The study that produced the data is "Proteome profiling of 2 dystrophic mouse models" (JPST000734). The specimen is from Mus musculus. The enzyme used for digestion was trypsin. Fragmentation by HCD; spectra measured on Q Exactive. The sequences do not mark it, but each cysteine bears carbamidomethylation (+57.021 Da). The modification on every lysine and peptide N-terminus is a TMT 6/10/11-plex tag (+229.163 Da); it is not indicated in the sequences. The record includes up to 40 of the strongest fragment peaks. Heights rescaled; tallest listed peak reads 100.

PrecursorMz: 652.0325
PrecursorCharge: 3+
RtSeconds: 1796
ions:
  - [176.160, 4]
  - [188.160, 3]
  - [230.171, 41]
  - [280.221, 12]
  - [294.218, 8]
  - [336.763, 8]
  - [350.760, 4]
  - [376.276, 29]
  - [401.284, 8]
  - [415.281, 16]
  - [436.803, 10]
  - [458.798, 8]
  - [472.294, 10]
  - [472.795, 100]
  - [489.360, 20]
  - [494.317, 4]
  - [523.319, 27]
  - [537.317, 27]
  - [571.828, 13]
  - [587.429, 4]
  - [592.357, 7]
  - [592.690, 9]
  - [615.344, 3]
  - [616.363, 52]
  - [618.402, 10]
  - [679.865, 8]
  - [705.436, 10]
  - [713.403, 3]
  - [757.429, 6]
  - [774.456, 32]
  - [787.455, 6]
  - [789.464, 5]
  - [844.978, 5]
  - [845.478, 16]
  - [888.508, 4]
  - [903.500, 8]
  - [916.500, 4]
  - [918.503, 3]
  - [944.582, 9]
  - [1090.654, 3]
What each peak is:
  230.171 intact tag
  294.218 b1++
  350.760 b2++
  415.281 b3++
  472.795 b4++
  537.317 b5++
  587.429 b1
  774.456 b9++
  944.582 b4
Peptide matches: {"KIEDELITFVCE": 0.80}
Neutral mass: 1953.076 Da